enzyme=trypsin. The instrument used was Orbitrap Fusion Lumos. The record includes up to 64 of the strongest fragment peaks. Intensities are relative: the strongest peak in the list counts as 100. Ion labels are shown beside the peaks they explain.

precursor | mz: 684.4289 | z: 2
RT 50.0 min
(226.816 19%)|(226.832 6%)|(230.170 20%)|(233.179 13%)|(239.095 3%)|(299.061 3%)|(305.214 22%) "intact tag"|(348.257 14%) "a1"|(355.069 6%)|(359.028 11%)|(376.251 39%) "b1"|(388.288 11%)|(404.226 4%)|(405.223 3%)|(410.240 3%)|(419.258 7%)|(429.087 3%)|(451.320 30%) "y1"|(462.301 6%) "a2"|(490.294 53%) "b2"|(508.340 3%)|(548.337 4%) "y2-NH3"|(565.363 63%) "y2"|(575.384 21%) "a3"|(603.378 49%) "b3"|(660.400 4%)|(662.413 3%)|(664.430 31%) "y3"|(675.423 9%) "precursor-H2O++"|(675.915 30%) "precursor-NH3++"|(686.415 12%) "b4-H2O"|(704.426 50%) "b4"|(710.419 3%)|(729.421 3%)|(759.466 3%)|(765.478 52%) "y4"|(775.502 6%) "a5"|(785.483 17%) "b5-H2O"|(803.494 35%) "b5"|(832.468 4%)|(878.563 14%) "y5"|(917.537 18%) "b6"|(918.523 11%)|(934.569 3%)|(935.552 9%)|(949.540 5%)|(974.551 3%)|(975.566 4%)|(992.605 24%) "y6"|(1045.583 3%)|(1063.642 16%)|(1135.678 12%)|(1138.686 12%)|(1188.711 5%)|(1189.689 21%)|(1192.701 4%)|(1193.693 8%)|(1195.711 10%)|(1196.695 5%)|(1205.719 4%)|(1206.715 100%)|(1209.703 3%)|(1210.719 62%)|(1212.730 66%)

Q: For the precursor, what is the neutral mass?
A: The value is 1366.843 Da, the product of (m/z − 1.00728) and 2.

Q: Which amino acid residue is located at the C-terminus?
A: K (lysine).

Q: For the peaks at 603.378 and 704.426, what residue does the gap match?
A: The residue mass of threonine (T) is 101.048, which matches the gap of 101.048.

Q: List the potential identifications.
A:
- [TMTpro]-ANITVNK[TMTpro] (confident, 99%)

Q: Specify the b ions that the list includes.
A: b1, b2, b3, b4, b5 and b6.

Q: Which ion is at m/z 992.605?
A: The ion y6 accounts for m/z 992.605: the last 6 residues (NITVNK), charge 1+.